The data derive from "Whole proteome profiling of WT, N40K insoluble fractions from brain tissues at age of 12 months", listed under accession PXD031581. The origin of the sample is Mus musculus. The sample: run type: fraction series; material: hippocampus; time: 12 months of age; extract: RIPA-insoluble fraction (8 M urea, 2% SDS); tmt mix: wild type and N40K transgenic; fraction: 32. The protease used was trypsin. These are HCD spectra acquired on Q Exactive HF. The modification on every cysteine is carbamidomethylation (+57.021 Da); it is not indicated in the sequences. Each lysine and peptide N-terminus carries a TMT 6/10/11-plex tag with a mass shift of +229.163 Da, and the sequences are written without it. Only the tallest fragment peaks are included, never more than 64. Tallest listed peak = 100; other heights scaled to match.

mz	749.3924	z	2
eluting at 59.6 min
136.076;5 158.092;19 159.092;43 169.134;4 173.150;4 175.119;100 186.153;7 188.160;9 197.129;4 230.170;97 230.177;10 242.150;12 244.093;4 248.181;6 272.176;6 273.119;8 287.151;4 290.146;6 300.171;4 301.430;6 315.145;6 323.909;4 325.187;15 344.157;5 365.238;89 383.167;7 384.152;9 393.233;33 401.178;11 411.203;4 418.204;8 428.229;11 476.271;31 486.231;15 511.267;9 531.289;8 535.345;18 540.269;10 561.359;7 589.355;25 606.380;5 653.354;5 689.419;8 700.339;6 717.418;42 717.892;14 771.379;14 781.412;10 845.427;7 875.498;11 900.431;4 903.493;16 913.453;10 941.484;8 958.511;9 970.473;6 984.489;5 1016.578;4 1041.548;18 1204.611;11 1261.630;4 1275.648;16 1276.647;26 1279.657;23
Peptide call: YM[+15.9949]IQWIQDR (0.99)
PTMs: oxidation on M2; Theoretical neutral mass: 1496.7649 Da; Mass error: +3.6 ppm; Matched intensity: 65%; Taxon: Mus musculus; Measured neutral mass: 1496.770 Da
Ions assigned: y1 175.119, y2 290.146, y3 418.204, y4 531.289, y6 845.427, y7 958.511, b1 393.233, b2 540.269, b3 653.354, b4 781.412, y1-NH3 158.092, y2-NH3 273.119, y3-NH3 401.178, y5-NH3 700.339, y7-NH3 941.484, y8-CH4SO 1041.548, b2-CH4SO 476.271, b3-CH4SO 589.355, b4-CH4SO 717.418, b5-CH4SO 903.493, b6-CH4SO 1016.578, a1 365.238, IQW internal 428.229, imm. Y 136.076, imm. W 159.092, cleaved tag 230.170